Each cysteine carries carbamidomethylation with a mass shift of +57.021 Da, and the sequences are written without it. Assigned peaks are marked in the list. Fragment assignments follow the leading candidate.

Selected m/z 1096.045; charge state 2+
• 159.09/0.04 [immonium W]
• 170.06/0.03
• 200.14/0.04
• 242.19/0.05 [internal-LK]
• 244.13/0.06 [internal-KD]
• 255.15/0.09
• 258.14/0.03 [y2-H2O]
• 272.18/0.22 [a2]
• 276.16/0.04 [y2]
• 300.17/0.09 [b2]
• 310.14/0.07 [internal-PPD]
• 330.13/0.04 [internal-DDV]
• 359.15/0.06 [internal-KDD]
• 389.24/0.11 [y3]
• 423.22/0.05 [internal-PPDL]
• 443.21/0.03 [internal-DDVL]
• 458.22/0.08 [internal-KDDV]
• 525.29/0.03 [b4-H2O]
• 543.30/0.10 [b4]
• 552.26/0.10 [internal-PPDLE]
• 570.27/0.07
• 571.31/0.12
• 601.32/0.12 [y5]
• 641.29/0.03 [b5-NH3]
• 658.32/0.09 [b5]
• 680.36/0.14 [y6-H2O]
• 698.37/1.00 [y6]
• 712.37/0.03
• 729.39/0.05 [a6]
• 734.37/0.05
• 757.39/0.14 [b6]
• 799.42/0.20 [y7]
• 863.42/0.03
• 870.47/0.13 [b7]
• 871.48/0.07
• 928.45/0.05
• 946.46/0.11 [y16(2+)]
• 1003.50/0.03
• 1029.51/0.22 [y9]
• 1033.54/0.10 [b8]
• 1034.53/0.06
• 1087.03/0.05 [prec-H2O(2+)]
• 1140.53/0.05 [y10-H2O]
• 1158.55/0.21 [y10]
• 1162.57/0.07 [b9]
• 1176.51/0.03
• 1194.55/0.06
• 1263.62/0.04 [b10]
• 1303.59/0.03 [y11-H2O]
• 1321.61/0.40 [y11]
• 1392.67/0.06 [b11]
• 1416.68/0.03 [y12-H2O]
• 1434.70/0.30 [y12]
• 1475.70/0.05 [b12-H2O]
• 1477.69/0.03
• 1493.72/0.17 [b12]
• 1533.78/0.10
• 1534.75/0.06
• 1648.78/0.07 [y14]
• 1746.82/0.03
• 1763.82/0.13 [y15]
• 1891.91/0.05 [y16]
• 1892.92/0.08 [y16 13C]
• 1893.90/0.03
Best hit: WLKDDVLYETETPPDLEK [99%]
Modified residues: none
Chemical formula: C100H151N21O34
Precursor neutral mass: 2190.075 Da
Residues the ladder does not order: W1-L2, P14-D15, E17-K18

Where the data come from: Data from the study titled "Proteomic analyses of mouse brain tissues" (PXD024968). The sample originates from Mus musculus. Digestion protease: trypsin. Fragmentation: HCD; instrument: Q Exactive HF.